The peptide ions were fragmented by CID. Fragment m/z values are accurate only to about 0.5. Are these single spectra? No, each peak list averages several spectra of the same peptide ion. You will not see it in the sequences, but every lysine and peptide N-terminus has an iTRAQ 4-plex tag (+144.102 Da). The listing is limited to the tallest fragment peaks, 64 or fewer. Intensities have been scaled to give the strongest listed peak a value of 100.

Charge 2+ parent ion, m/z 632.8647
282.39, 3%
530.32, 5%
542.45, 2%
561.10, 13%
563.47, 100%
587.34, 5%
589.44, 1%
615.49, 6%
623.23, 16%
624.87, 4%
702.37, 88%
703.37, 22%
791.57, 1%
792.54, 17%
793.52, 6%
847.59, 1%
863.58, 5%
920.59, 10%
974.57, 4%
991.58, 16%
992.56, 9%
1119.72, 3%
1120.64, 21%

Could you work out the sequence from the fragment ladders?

Precursor m/z 632.8647, charge 2+, neutral mass 1263.715 Da.

Reading from the C-terminal end, the y series starts at water plus a proton (19.018):
y2 563.47: +544.45 = a mass that would fit K(+144.10) + K(+144.10)
y ion 792.54: +229.07 = a mass that would fit D + N, or Q + T
y ion 863.58: +71.04 = A
y ion 920.59: +57.01 = G
y ion 991.58: +70.99 = A
How far from the last y ion to MH+? 273.14 = E with the terminal +144.10

The b series is read from the N-terminus and starts from a proton (1.007):
b ion 530.32: +529.31 = a mass that would fit K(+144.10) + L/I, after taking off the terminal +144.10
b ion 587.34: +57.02 = G
b ion 702.37: +115.03 = D
Last b ion to whole peptide (MH+, less water): 544.34 = a mass that would fit K(+144.10) + K(+144.10)

Between the cleavages of b 530.32 and y 792.54, by the precursor mass: 57.13 = G

Result: EAGAGGD[544.45 Da], incomplete where a mass is shown.

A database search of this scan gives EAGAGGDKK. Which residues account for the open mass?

544.45: K[iTRAQ4plex]K[iTRAQ4plex], 544.394 by calculation
The whole peptide comes to 1263.715 Da, against 1263.715 measured.

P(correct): 99%
Ion assignments: y2 (563.47), y5 (792.54), y6 (863.58), y7 (920.59), y8 (991.58), b5 (530.32), b6 (587.34), b7 (702.37), b7 M+1 (703.37), y5 M+1 (793.52), y8 M+1 (992.56)